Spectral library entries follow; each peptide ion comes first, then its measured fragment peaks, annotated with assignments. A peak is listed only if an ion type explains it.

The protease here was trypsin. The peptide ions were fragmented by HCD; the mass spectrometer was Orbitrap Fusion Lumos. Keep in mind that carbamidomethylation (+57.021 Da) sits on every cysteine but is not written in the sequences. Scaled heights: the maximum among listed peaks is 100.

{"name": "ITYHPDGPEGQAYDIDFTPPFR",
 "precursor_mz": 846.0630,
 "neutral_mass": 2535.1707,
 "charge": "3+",
 "mz": [175.119,258.649,350.133,499.267,515.260,516.292,617.340,633.790,764.404,879.435,992.514,1010.455,1107.544,1195.538,1266.576,1270.603,1341.651,1429.627],
 "intensity": [12,14,18,13,11,100,35,18,28,65,29,17,37,19,16,24,20,13],
 "label": ["y1","y4++","internal AYD","y4-NH3","b4","y4","y5","b12++","y6","y7","y8","b9","y9","b11","b12","y10","y11","b13"]}
Confidence: near certain, 99%